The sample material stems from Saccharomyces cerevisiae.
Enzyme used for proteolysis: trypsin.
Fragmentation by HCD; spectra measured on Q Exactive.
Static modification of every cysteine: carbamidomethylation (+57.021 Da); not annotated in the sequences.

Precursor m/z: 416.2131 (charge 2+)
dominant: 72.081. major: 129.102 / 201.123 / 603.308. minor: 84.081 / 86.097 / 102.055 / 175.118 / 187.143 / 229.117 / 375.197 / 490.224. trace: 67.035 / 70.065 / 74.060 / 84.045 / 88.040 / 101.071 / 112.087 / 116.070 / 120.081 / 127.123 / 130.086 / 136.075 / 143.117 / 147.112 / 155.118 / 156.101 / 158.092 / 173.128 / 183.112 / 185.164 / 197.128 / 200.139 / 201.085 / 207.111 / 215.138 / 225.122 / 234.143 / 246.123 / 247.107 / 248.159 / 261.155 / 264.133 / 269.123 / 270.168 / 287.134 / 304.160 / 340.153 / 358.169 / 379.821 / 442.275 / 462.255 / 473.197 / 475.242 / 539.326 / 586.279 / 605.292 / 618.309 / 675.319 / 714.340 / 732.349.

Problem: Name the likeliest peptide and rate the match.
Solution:
1. VELDAER - almost certain

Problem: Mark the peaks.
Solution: 72.081 is Imm-V; 84.045 is Imm-E-H2O; 86.097 is Imm-L/I; 88.040 is Imm-D; 102.055 is Imm-E; 112.087 is Imm-R-NH3; 158.092 is y1-NH3; 175.118 is y1; 201.085 is internal AE; 201.123 is a2; 229.117 is b2; 287.134 is y2-NH3; 304.160 is y2; 358.169 is y3-NH3; 375.197 is y3; 473.197 is y4-NH3; 490.224 is y4; 586.279 is y5-NH3; 603.308 is y5; 714.340 is y6-H2O; 732.349 is y6